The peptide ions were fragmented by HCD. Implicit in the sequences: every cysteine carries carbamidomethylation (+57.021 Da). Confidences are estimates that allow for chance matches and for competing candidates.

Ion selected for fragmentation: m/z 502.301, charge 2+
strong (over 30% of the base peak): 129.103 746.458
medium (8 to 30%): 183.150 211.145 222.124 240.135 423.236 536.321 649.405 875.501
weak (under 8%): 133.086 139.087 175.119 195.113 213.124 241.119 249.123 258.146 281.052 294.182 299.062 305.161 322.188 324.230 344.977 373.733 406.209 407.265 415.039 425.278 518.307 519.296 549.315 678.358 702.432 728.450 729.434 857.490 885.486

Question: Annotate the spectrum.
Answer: 175.119 = y1, 183.150 = PL-CO internal, 211.145 = PL internal, 240.135 = b2-H2O, 241.119 = b2-NH3, 249.123 = TF internal, 258.146 = b2, 305.161 = y2-NH3, 322.188 = y2, 324.230 = PLL internal, 373.733 = y6^2, 406.209 = y3-NH3, 423.236 = y3, 425.278 = PLLT internal, 518.307 = y4-H2O, 519.296 = y4-NH3, 536.321 = y4, 649.405 = y5, 728.450 = y6-H2O, 729.434 = y6-NH3, 746.458 = y6, 857.490 = y7-H2O, 875.501 = y7

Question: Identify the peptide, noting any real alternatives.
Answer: KEPLLTFR - confident, 99%

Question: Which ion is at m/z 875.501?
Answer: What appears at m/z 875.501 is y7, namely the last 7 residues (EPLLTFR), charge 1+.

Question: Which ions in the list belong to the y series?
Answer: y1, y2, y3, y4, y5, y6 and y7.

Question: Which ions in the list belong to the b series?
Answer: b2.